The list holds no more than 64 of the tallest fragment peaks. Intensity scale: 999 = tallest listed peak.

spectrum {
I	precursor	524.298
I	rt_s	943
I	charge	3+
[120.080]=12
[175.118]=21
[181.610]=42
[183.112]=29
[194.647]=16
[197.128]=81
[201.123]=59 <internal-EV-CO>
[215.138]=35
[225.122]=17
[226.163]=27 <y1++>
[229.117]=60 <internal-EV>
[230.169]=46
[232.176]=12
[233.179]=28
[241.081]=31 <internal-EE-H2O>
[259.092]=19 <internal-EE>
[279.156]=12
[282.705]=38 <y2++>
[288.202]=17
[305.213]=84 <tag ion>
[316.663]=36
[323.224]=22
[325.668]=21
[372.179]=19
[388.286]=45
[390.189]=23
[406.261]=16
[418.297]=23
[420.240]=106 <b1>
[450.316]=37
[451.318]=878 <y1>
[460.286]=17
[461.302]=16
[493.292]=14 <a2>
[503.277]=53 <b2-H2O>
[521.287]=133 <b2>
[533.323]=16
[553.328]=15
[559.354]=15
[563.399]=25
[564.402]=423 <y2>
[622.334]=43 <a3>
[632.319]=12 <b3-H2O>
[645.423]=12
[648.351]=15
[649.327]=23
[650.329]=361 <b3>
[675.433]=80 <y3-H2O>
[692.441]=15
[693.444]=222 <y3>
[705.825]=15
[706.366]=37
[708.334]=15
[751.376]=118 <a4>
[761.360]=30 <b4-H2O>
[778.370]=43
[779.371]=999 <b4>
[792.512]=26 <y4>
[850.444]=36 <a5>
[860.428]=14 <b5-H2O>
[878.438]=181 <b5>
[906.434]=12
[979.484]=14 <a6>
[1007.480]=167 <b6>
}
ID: (+304.21)-DTEEVELK(+304.21)
Conf.: firm, 99%
PTMs: a TMTpro tag on the N-terminus and a TMTpro tag on K8
Theoretical neutral mass: 1569.8747 Da
Intensity explained: 82%
Bonds covered: 7 of 7
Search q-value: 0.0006
Protein match: Translocation protein SEC63 homolog (SEC63, Q9UGP8)
Residues: 675-682
Observed mass: 1569.872 Da
Residues whose order the peaks leave open: none

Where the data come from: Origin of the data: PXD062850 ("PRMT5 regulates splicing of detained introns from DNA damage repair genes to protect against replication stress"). Species sampled: Homo sapiens. Experimental condition: material: Merkel cell carcinoma cells. Protease for the digest: trypsin. Instrument: Orbitrap Eclipse; fragmentation: HCD.